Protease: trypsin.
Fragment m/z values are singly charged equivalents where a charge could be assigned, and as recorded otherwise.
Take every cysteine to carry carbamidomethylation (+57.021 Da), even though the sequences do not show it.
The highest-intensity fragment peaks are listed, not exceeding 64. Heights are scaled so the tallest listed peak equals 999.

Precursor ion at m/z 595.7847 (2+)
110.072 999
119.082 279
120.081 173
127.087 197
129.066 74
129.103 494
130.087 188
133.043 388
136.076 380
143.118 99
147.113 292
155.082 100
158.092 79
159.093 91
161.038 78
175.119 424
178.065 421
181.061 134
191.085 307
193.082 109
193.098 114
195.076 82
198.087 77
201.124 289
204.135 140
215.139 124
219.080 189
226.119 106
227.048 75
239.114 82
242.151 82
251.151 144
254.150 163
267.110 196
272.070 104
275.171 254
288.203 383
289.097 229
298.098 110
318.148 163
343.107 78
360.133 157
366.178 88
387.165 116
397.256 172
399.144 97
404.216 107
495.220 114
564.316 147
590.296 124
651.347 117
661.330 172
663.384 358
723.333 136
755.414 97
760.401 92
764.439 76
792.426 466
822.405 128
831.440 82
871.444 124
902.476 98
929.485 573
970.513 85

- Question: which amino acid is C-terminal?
  That is arginine (R).

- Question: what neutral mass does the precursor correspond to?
  It comes to 1189.555 Da, via (m/z − 1.00728) × 2.

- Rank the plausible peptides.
  TCHEVFELR (0.95)

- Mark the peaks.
  y(1) (175.119), y(2) (288.203), y(4) (564.316), y(5) (663.384), y(6) (792.426), y(7) (929.485), b(3) (399.144), y(1)-17 (158.092), int. HEV (366.178), immonium H (110.072), immonium F (120.081), immonium C(cam) (133.043)
Likely interfering peptide: CQAAVAWEAGK (2+, m/z 595.78): y(1) (147.113), y(2) (204.135), y(3) (275.171), b(2) (289.097), b(3) (360.133), y(4) (404.216), y(5) (590.296), y(6) (661.330), y(7) (760.401), y(8) (831.440), y(9) (902.476)